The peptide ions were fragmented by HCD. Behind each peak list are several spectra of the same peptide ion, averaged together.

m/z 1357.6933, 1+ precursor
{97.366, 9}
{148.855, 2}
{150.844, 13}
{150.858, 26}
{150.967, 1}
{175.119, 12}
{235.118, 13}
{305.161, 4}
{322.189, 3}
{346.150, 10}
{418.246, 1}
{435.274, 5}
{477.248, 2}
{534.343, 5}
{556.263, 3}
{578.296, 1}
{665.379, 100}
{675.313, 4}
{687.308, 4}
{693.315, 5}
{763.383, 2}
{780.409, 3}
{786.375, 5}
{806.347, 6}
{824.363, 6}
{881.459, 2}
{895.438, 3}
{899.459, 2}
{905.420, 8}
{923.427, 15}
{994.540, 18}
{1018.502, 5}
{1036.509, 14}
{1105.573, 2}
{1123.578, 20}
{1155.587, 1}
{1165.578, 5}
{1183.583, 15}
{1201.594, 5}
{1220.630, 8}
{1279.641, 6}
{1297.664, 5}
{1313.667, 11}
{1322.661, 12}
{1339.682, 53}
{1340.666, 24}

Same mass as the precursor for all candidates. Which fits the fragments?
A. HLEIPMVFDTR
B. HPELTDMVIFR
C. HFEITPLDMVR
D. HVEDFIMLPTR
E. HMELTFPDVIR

HPELTDMVIFR, option B.

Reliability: 0.99
Peak identities:
mz,ion
175.119,y1
235.118,b2
322.189,y2
435.274,y3
477.248,b4
534.343,y4
556.263,int(PELTD)
578.296,b5
665.379,y5
675.313,b6-H2O
687.308,int(PELTDM)
693.315,b6
763.383,y6-NH3
780.409,y6
806.347,b7-H2O
824.363,b7
881.459,y7
895.438,a8
905.420,b8-H2O
923.427,b8
994.540,y8
1018.502,b9-H2O
1036.509,b9
1105.573,y9-H2O
1123.578,y9
1155.587,a10
1165.578,b10-H2O
1183.583,b10
1220.630,y10
1339.682,prec-H2O
1340.666,prec-NH3